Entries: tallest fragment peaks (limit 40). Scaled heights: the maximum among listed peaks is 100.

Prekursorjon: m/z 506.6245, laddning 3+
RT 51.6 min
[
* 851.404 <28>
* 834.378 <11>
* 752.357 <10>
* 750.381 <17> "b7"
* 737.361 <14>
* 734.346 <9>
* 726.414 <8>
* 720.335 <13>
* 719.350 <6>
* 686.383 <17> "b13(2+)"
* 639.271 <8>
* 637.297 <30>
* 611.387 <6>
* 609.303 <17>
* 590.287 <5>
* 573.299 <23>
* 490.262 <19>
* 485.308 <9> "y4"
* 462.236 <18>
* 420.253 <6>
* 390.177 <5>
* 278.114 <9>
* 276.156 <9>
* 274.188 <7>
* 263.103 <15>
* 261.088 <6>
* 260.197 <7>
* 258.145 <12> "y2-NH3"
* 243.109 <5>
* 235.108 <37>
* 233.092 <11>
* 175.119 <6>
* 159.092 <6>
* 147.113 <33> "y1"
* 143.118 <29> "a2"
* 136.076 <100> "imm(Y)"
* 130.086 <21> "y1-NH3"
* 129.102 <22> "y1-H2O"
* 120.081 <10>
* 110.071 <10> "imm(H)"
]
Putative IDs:
1) GIAYHHAGLLPLQK - 0.60
Observed mass: 1516.852 Da

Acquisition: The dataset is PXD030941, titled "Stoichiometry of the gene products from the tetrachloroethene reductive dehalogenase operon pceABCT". Sampled organism(s): Dehalobacter restrictus. The sample was digested using trypsin. Mass spectrometer: Orbitrap Exploris 480. Fragmentation method: HCD.